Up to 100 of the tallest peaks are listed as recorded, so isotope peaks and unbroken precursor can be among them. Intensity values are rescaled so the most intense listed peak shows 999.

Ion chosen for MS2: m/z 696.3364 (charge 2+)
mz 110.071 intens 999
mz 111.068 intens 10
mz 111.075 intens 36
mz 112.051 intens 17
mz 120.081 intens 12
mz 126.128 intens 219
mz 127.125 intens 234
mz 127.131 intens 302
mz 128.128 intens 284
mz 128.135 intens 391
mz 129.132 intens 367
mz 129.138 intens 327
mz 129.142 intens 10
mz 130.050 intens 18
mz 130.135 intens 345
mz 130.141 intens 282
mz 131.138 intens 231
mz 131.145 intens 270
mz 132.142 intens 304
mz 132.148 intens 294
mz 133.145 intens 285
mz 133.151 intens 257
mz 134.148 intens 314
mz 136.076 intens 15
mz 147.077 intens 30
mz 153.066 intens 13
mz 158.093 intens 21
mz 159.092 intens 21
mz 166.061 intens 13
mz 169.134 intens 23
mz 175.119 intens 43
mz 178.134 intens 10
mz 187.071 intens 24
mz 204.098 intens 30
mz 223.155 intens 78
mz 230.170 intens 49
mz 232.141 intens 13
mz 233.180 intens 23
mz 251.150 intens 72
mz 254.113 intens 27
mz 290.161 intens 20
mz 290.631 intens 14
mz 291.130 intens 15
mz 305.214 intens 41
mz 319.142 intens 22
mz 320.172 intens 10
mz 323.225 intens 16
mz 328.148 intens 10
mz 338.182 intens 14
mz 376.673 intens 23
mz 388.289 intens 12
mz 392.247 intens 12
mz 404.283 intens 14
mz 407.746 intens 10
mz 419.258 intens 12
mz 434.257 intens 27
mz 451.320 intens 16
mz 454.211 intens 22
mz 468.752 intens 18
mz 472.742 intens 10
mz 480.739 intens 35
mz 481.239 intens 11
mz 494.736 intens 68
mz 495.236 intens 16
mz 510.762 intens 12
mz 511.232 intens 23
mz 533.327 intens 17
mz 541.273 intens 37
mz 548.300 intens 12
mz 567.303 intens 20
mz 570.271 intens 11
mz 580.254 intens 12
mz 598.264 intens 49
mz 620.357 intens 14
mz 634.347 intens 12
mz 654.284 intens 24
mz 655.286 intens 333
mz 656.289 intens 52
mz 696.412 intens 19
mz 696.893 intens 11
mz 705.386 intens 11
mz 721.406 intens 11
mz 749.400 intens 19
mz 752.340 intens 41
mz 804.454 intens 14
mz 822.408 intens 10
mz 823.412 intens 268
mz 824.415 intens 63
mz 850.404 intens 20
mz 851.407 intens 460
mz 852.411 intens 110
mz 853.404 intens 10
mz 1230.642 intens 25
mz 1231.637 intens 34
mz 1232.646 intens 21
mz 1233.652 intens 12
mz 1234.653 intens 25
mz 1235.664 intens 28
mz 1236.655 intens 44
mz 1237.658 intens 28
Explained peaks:
- y1+ +Q, 147.077
- y2+ +G, 204.098
- y3+ +S, 291.130
- y5+ +HI, 541.273
- b1+ +(tmtpro)-C(mmts), 454.211
- b2+ +G, 511.232
- b3+ +S, 598.264
- b4+ +G, 655.286
- b5+ +P, 752.340
- b6+ +V, 851.407
- b7++ +H, 494.736
- y2-NH3+, 187.071
- b3-H2O+, 580.254
- a3+, 570.271
- a6+, 823.412
- int. HI-CO, 223.155
- int. HI, 251.150
- int. HIS-H2O, 320.172
- int. HIS, 338.182
- imm(H), 110.071
- intact tag, 305.214
- tag reporter, 126.128
- tag reporter, 127.125
- tag reporter, 127.131
- tag reporter, 128.128
- tag reporter, 128.135
- tag reporter, 129.132
- tag reporter, 129.138
- tag reporter, 129.142
- tag reporter, 130.135
- tag reporter, 130.141
- tag reporter, 131.138
- tag reporter, 131.145
- tag reporter, 132.142
- tag reporter, 132.148
- tag reporter, 133.145
- tag reporter, 133.151
- tag reporter, 134.148
- imm(H) isotope, 111.075
- b7++ isotope, 495.236
- b4+ isotope, 656.289
- a6+ isotope, 824.415
- b6+ isotope, 852.411
Sequence: (tmtpro)-C(mmts)GSGPVHISGQ (very high)
PTMs: a TMTpro tag on the N-terminus and methylthio (MMTS) blocking on C1; Formula: C51[13C]7H95N15[15N]2O18S2; Monoisotopic mass: 1390.6658 Da; Mass error: -5.4 ppm; Cleavages seen: 10 of 10; Measured neutral mass: 1390.658 Da; Termini: one end was not made by the enzyme; Order not fixed by the main ion series: none

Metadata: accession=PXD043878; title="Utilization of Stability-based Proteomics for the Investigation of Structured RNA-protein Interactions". Sample origin: Homo sapiens. Sample conditions: strain: LNCaP; material: nuclear lysate. The enzyme used for digestion was trypsin. How were the spectra acquired? On Orbitrap Exploris 480, using HCD.